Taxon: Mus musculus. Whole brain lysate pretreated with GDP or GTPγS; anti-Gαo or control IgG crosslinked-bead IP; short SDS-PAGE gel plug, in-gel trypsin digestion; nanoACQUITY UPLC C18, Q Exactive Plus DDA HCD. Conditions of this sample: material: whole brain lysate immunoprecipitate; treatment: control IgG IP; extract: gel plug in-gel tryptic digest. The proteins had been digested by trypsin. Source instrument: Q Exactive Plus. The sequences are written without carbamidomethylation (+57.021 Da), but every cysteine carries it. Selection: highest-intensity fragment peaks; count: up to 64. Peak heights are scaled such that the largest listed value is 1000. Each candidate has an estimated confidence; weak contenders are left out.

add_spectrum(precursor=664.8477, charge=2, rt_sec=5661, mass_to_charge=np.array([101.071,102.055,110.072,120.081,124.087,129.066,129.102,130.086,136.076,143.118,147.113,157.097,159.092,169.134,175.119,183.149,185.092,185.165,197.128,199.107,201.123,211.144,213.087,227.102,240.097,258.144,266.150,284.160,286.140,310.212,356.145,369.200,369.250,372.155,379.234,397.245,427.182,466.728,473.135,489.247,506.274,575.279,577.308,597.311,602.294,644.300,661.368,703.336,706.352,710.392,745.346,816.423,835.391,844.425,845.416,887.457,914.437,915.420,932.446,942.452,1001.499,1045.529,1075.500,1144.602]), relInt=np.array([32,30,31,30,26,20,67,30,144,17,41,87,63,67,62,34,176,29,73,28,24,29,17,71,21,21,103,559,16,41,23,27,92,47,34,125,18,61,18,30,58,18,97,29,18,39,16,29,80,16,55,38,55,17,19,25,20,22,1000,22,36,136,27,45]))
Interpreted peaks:
m/z 102.055: imm. E
m/z 120.081: imm. F
m/z 157.097: a2
m/z 169.134: int(PV-CO)
m/z 175.119: y1
m/z 183.149: int(LP-CO)
m/z 185.092: b2
m/z 197.128: int(PV)
m/z 199.107: int(PE-CO)
m/z 211.144: int(LP)
m/z 227.102: int(PE)
m/z 266.150: b3-H2O
m/z 284.160: b3
m/z 310.212: int(PVL)
m/z 356.145: int(PEE)
m/z 369.250: a4
m/z 379.234: b4-H2O
m/z 397.245: b4
m/z 427.182: int(PEEA)
m/z 466.728: y8++
m/z 489.247: y4-NH3
m/z 506.274: y4
m/z 577.308: y5
m/z 706.352: y6
m/z 835.391: y7
m/z 914.437: y8-H2O
m/z 915.420: y8-NH3
m/z 932.446: y8
m/z 1045.529: y9
m/z 1144.602: y10
Candidate: SPVLPEEAPFSR
P(correct): 0.99
Mods: none
Molecular formula: C60H93N15O19
Monoisotopic mass: 1327.6772 Da
Precursor error: +2.7 ppm
Share of listed intensity explained: 75%
Bond coverage: 8 of 11
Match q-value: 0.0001
Protein: Protein phosphatase 1 regulatory subunit 12C (Ppp1r12c, Q3UMT1)
Protein positions: 411-422
Neutral mass: 1327.681 Da